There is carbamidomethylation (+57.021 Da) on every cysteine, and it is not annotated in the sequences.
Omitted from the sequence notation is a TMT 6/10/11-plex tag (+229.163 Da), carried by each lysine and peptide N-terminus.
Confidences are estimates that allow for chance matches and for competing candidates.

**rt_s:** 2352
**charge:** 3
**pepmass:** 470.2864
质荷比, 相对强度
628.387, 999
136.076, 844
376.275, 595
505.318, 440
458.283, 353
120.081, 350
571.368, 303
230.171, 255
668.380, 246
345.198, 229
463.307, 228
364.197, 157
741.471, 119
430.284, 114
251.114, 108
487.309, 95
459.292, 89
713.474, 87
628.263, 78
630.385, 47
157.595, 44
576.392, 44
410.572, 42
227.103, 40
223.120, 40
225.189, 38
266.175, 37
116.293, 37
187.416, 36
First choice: DLLGIYEK - very high
Mods: only the fixed ones; Formula: C60[13C]8H111N11[15N]2O18; Bonds covered: 7 of 7; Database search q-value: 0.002; Source protein: Phosphatidylinositol-glycan-specific phospholipase D (GPLD1, P80108); Location: 188-195; Species: Homo sapiens; Neutral mass: 1407.837 Da; Residues whose order the peaks leave open: none
Peak identities:
628.387,b4
136.076,immonium Y
376.275,y1
505.318,y2
458.283,b2
571.368,b3
230.171,tag ion
668.380,y3
345.198,b1
741.471,b5
430.284,a2
487.309,y2-H2O
713.474,a5

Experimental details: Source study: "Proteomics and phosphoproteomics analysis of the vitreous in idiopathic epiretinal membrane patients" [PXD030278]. Taxon: Homo sapiens. Sample details: material: vitreous humor. Proteins were cut into peptides with trypsin. The instrument in this experiment was Orbitrap Exploris 480; ions were fragmented by HCD.